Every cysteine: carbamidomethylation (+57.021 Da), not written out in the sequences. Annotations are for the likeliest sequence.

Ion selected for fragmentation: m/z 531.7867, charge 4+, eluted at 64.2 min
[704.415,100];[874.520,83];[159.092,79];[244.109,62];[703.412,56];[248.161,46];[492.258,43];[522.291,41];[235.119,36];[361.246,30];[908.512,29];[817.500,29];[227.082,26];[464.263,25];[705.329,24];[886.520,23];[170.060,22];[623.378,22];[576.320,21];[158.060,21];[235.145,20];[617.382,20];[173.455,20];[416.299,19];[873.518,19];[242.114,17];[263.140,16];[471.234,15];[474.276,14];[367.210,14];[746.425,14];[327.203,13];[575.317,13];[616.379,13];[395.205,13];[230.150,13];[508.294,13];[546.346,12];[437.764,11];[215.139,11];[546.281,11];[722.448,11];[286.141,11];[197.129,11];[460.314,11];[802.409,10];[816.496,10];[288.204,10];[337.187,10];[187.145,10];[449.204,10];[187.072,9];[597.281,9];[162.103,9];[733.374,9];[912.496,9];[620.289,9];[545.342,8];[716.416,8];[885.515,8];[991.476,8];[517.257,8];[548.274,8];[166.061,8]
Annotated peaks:
y2: 248.16
y3: 361.25
y4: 460.31
y5: 623.38
y6: 722.45
y8: 908.51
b3: 242.11
b5: 492.26
b9^2: 471.23
y2-H2O: 230.15
b4-H2O: 337.19
a5: 464.26
Best match: PGSIHPHTNFKGEVYVLTK [0.99]
Theoretical neutral mass: 2123.1164 Da | Precursor error: +0.6 ppm | Bonds covered: 9 of 18 | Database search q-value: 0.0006 | Protein: Elongation factor Tu (tuf, Q8R603) | Protein positions: 296-314 | Protein's organism: Fusobacterium nucleatum | Observed mass: 2123.118 Da

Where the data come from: This one is from Fusobacterium nucleatum subsp. nucleatum ATCC 23726. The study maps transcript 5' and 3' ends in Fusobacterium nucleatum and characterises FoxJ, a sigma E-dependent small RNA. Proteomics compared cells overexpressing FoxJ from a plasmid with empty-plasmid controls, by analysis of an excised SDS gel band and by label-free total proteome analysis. Protein digestion was performed with trypsin. MS2 spectra: HCD, acquired on Orbitrap Fusion.